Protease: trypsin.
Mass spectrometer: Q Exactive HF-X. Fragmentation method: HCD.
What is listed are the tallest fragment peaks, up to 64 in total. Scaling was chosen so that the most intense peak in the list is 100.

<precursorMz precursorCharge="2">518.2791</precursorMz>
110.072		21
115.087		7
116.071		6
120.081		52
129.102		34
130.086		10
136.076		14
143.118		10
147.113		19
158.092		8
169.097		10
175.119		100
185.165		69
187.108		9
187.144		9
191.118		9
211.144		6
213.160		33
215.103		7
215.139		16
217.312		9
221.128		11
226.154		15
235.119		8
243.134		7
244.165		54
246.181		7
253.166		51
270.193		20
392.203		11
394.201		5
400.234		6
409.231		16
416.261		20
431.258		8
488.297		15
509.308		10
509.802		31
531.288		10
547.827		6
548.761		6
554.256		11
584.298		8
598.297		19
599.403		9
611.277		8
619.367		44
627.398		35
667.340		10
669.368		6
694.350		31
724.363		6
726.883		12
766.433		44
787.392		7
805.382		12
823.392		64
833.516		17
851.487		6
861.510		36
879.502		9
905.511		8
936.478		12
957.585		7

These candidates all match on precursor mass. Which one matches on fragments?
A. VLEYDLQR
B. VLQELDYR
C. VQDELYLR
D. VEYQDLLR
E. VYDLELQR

A fits best.

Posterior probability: 99%
Fragment ions: 175.119 (y1); 416.261 (y3); 531.288 (y4); 694.350 (y5); 823.392 (y6); 936.478 (y7); 213.160 (b2); 158.092 (y1-NH3); 805.382 (y6-H2O); 185.165 (a2); 136.076 (imm(Y))
Likely also present: LRFPLPHR, charge 2, m/z 518.31; its peaks: 270.193 (b2); 409.231 (y3); 619.367 (y5); 627.398 (b5); 766.433 (y6); 861.510 (b7)